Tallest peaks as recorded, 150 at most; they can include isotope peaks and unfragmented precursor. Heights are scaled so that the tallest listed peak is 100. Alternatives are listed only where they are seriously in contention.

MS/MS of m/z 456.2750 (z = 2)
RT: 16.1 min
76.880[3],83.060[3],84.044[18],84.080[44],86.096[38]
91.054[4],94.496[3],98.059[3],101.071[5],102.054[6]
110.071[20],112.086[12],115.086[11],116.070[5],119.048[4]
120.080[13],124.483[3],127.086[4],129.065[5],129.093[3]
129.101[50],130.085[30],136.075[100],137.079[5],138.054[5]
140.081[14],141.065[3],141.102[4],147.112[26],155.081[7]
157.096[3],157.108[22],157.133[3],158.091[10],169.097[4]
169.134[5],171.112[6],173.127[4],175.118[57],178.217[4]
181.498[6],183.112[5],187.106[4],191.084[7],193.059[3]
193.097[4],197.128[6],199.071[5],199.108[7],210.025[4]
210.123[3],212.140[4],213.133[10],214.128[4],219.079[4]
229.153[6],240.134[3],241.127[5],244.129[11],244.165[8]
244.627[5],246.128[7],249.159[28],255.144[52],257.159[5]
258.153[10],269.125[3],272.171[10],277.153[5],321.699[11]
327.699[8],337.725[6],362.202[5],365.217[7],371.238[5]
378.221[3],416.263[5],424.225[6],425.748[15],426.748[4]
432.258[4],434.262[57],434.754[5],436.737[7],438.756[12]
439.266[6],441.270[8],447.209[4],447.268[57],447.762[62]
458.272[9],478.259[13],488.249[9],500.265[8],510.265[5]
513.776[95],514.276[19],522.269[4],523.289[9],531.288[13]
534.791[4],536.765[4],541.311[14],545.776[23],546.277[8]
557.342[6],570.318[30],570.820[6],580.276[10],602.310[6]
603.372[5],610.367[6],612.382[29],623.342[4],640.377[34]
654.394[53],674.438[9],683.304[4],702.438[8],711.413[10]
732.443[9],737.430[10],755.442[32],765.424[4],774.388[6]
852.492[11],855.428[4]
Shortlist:
1. RTPVSVPR [99%]
Monoisotopic mass: 910.5348 Da; Share of listed intensity explained: 31%; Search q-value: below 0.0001; Source protein: Protein kinase domain-containing protein (KIW84_041996, A0A9D4XA35); Residues: 236-243; Organism: Pisum sativum; Measured neutral mass: 910.535 Da; Order taken from the database: none
Fragment assignments: 112.086: Imm-R-NH3; 157.108: y1-H2O; 158.091: y1-NH3; 175.118: y1; 241.127: b2-NH3; 255.144: y2-NH3; 258.153: b2; 272.171: y2; 327.699: y6++; 371.238: y3; 378.221: y7++; 447.268: prec-H2O++; 447.762: prec-NH3++; 458.272: y4; 541.311: b5; 557.342: y5; 612.382: a6; 623.342: b6-NH3; 640.377: b6; 654.394: y6; 737.430: b7; 755.442: y7

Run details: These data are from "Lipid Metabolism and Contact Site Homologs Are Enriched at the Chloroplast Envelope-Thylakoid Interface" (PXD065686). Species of origin: Lathyrus oleraceus. Sample details: material: chloroplast membrane fraction; extract: sucrose gradient membrane fraction, in-gel tryptic digest. Protease: trypsin. The data come from Orbitrap Eclipse.